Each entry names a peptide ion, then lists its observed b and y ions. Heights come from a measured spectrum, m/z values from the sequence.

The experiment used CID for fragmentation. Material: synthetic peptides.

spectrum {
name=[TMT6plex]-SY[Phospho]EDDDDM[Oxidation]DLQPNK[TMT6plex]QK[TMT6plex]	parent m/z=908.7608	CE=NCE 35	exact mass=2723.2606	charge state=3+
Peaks
> 317.202 2 [b1]
> 376.276 10 [y1]
> 431.300 3 [y3++]
> 488.321 3 [y4++]
> 504.334 6 [y2]
> 536.848 100 [y5++]
> 560.232 3 [b2]
> 600.877 17 [y6++]
> 657.419 96 [y7++]
> 689.274 8 [b3]
> 714.932 12 [y8++]
> 788.450 51 [y9++]
> 804.301 41 [b4]
> 845.964 38 [y10++]
> 861.592 29 [y3]
> 919.328 30 [b5]
> 960.990 32 [y12++]
> 975.635 5 [y4]
> 1018.504 4 [y13++]
> 1034.355 41 [b6]
> 1072.688 63 [y5]
> 1083.025 2 [y14++]
> 1110.974 6 [b14++]
> 1149.382 44 [b7]
> 1175.003 8 [b15++]
> 1200.746 5 [y6]
> 1204.540 9 [y15++]
> 1296.418 4 [b8]
> 1313.831 2 [y7]
> 1411.445 31 [b9]
> 1428.858 1 [y8]
> 1524.529 7 [b10]
> 1652.587 7 [b11]
}

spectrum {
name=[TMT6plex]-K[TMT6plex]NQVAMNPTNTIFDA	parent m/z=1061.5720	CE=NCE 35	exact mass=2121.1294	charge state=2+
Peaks
> 465.234 2 [y4]
> 566.282 3 [y5]
> 587.428 3 [b1]
> 622.863 19 [b7++]
> 671.389 3 [b8++]
> 701.471 2 [b2]
> 721.913 7 [b9++]
> 778.935 24 [b10++]
> 829.530 46 [b3]
> 878.425 21 [y8]
> 886.000 40 [b12++]
> 928.598 15 [b4]
> 959.535 33 [b13++]
> 992.468 4 [y9]
> 999.635 13 [b5]
> 1017.048 100 [b14++]
> 1130.676 17 [b6]
> 1194.546 1 [y11]
> 1244.719 39 [b7]
> 1442.819 3 [b9]
> 1556.862 2 [b10]
}

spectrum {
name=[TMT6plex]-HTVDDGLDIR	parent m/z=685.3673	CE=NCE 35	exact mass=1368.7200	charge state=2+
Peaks
> 288.203 84 [y2]
> 367.229 8 [b1]
> 399.203 1 [b5++]
> 468.277 5 [b2]
> 541.769 8 [b8++]
> 567.345 6 [b3]
> 573.336 39 [y5]
> 797.399 42 [b5]
> 803.389 3 [y7]
> 854.421 2 [b6]
> 902.458 4 [y8]
> 967.505 3 [b7]
> 1003.505 8 [y9]
> 1082.532 100 [b8]
> 1195.616 7 [b9]
}

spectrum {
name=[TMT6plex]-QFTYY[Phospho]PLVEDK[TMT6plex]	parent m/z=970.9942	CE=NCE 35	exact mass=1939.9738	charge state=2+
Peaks
> 358.229 38 [b1]
> 376.276 94 [y1]
> 491.303 28 [y2]
> 505.297 36 [b2]
> 586.794 1 [y7++]
> 606.345 30 [b3]
> 620.345 39 [y3]
> 718.849 2 [y9++]
> 719.414 17 [y4]
> 769.408 31 [b4]
> 792.383 1 [y10++]
> 832.498 4 [y5]
> 929.551 100 [y6]
> 1012.438 47 [b5]
> 1109.491 1 [b6]
> 1172.580 32 [y7]
> 1222.575 9 [b7]
> 1321.643 22 [b8]
> 1335.644 31 [y8]
> 1436.691 36 [y9]
> 1450.686 19 [b9]
> 1565.713 69 [b10]
> 1583.760 25 [y10]
}

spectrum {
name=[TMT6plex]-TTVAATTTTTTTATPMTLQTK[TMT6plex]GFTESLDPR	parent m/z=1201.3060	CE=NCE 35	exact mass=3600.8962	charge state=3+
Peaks
> 387.199 1 [y3]
> 432.266 12 [b2]
> 531.334 31 [b3]
> 587.315 6 [y5]
> 602.371 34 [b4]
> 673.408 38 [b5]
> 716.357 2 [y6]
> 740.404 3 [y11++]
> 774.456 30 [b6]
> 804.433 3 [y12++]
> 817.405 4 [y7]
> 860.975 1 [y13++]
> 875.504 19 [b7]
> 911.499 6 [y14++]
> 964.473 3 [y8]
> 976.551 22 [b8]
> 1021.495 12 [y9]
> 1025.546 26 [y16++]
> 1076.069 10 [y17++]
> 1077.599 28 [b9]
> 1111.588 12 [y18++]
> 1162.112 22 [y19++]
> 1178.647 20 [b10]
> 1212.636 1 [y20++]
> 1263.160 16 [y21++]
> 1279.694 14 [b11]
> 1291.212 35 [b21++]
> 1313.683 12 [y22++]
> 1319.722 12 [b22++]
> 1364.207 20 [y23++]
> 1378.753 5 [y10]
> 1380.742 16 [b12]
> 1393.256 25 [b23++]
> 1414.731 11 [y24++]
> 1443.780 5 [b24++]
> 1451.779 23 [b13]
> 1465.255 27 [y25++]
> 1479.800 2 [y11]
> 1500.773 5 [y26++]
> 1508.302 52 [b25++]
> 1536.292 14 [y27++]
> 1551.818 11 [b26++]
> 1552.827 100 [b14]
> 1585.826 4 [y28++]
> 1607.859 6 [y12]
> 1636.350 13 [y29++]
> 1649.880 2 [b15]
> 1714.400 5 [b29++]
> 1720.943 1 [y13]
> 1780.920 38 [b16]
> 1821.991 3 [y14]
> 1881.968 19 [b17]
> 1953.031 8 [y15]
> 1995.052 1 [b18]
}

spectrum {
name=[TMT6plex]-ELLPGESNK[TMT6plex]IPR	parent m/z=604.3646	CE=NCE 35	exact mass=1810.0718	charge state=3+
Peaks
> 175.119 2 [y1]
> 272.172 6 [y2]
> 359.213 14 [b1]
> 371.760 2 [y4++]
> 385.256 4 [y3]
> 428.782 2 [y5++]
> 472.297 100 [b2]
> 536.819 2 [y7++]
> 585.381 51 [b3]
> 613.856 26 [y9++]
> 670.398 16 [y10++]
> 682.434 6 [b4]
> 713.919 40 [b9++]
> 726.940 27 [y11++]
> 739.455 4 [b5]
> 770.461 48 [b10++]
> 818.987 24 [b11++]
> 868.498 20 [b6]
> 943.589 2 [y6]
> 955.530 6 [b7]
> 1069.573 7 [b8]
> 1072.631 4 [y7]
> 1226.705 12 [y9]
}

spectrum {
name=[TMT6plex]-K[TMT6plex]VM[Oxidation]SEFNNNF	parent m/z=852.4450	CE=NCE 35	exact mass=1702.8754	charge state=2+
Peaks
> 508.215 2 [y4]
> 525.307 10 [b5++]
> 587.428 18 [b1]
> 598.841 8 [b6++]
> 655.283 33 [y5]
> 686.497 14 [b2]
> 712.884 53 [b8++]
> 769.906 100 [b9++]
> 833.532 10 [b3]
> 920.564 4 [b4]
> 1018.393 2 [y8]
> 1049.607 16 [b5]
> 1117.462 4 [y9]
> 1196.675 12 [b6]
> 1310.718 8 [b7]
> 1424.761 4 [b8]
}

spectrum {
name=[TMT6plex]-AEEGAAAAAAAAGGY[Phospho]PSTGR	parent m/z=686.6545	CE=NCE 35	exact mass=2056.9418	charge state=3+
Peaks
> 232.140 2 [y2]
> 301.207 2 [b1]
> 333.188 2 [y3]
> 409.166 2 [y7++]
> 430.250 7 [b2]
> 437.676 3 [y8++]
> 473.195 7 [y9++]
> 508.714 3 [y10++]
> 517.273 80 [y5]
> 544.232 5 [y11++]
> 559.292 3 [b3]
> 579.751 3 [y12++]
> 615.269 8 [y13++]
> 616.314 18 [b4]
> 650.788 33 [y14++]
> 721.825 3 [y16++]
> 750.336 3 [y17++]
> 758.388 5 [b6]
> 760.303 21 [y6]
> 814.857 3 [y18++]
> 817.324 74 [y7]
> 829.425 3 [b7]
> 874.345 100 [y8]
> 879.378 2 [y19++]
> 900.462 7 [b8]
> 945.383 20 [y9]
> 971.500 5 [b9]
> 1016.420 7 [y10]
> 1042.537 5 [b10]
> 1087.457 2 [y11]
> 1113.574 10 [b11]
> 1184.611 11 [b12]
> 1241.632 2 [b13]
}

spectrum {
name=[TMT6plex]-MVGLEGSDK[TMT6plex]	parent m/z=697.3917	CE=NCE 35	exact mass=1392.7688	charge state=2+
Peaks
> 361.211 42 [b1]
> 376.276 90 [y1]
> 460.279 33 [b2]
> 491.303 6 [y2]
> 517.301 23 [b3]
> 578.335 7 [y3]
> 630.385 25 [b4]
> 635.356 60 [y4]
> 759.427 53 [b5]
> 764.399 24 [y5]
> 816.449 7 [b6]
> 877.483 13 [y6]
> 903.481 7 [b7]
> 934.504 67 [y7]
> 1018.508 100 [b8]
> 1033.573 54 [y8]
}

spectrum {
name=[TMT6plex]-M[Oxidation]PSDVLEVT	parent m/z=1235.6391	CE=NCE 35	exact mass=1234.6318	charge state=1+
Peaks
> 377.206 4 [b1]
> 676.317 21 [b4]
> 775.386 15 [b5]
> 859.441 12 [y8]
> 888.470 17 [b6]
> 1017.512 55 [b7]
> 1116.581 100 [b8]
}

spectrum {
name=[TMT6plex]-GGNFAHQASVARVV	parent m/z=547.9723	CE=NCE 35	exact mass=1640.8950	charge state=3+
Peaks
> 373.256 5 [y3]
> 407.214 76 [b6++]
> 415.248 30 [y8++]
> 444.293 16 [y4]
> 458.256 10 [b3]
> 471.243 76 [b7++]
> 483.778 35 [y9++]
> 506.762 38 [b8++]
> 519.296 5 [y10++]
> 543.361 2 [y5]
> 592.830 1 [y11++]
> 599.812 3 [b10++]
> 605.324 22 [b4]
> 630.393 55 [y6]
> 635.331 7 [b11++]
> 649.852 3 [y12++]
> 676.362 100 [b5]
> 678.363 8 [y13++]
> 701.430 96 [y7]
> 713.381 3 [b12++]
> 762.915 3 [b13++]
> 813.421 23 [b6]
> 829.489 53 [y8]
> 966.548 6 [y9]
}

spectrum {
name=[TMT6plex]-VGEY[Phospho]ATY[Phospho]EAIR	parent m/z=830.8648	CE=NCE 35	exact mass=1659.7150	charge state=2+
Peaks
> 288.203 9 [y2]
> 329.239 59 [b1]
> 359.240 36 [y3]
> 366.160 1 [y5++]
> 386.260 19 [b2]
> 416.684 2 [y6++]
> 452.202 2 [y7++]
> 488.283 21 [y4]
> 515.303 41 [b3]
> 573.717 3 [y8++]
> 638.238 5 [y9++]
> 666.749 2 [y10++]
> 731.312 31 [y5]
> 758.332 49 [b4]
> 903.397 39 [y7]
> 930.417 22 [b6]
> 1146.427 31 [y8]
> 1173.447 15 [b7]
> 1275.469 12 [y9]
> 1302.489 32 [b8]
> 1332.491 100 [y10]
> 1373.526 31 [b9]
> 1486.611 44 [b10]
}

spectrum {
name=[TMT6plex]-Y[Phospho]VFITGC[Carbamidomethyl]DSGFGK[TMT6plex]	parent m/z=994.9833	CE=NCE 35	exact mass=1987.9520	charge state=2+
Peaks
> 376.276 15 [y1]
> 433.297 13 [y2]
> 473.200 24 [b1]
> 572.268 18 [b2]
> 580.366 9 [y3]
> 637.387 13 [y4]
> 719.337 40 [b3]
> 724.419 100 [y5]
> 758.887 3 [y12++]
> 832.421 52 [b4]
> 839.446 16 [y6]
> 933.468 10 [b5]
> 999.477 2 [y7]
> 1056.498 45 [y8]
> 1150.521 7 [b7]
> 1157.546 71 [y9]
> 1265.547 69 [b8]
> 1270.630 22 [y10]
> 1352.579 4 [b9]
> 1409.601 2 [b10]
> 1417.698 23 [y11]
> 1516.767 19 [y12]
> 1556.669 8 [b11]
> 1613.691 7 [b12]
}

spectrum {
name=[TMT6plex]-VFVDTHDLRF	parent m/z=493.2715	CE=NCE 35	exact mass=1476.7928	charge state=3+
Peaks
> 166.086 2 [y1]
> 322.187 3 [y2]
> 329.239 3 [b1]
> 344.182 18 [y5++]
> 394.706 100 [y6++]
> 435.271 17 [y3]
> 452.220 5 [y7++]
> 464.758 9 [b6++]
> 476.307 7 [b2]
> 522.272 13 [b7++]
> 550.298 22 [y4]
> 575.375 5 [b3]
> 578.814 1 [b8++]
> 656.864 5 [b9++]
> 687.357 4 [y5]
> 690.402 57 [b4]
> 791.450 6 [b5]
}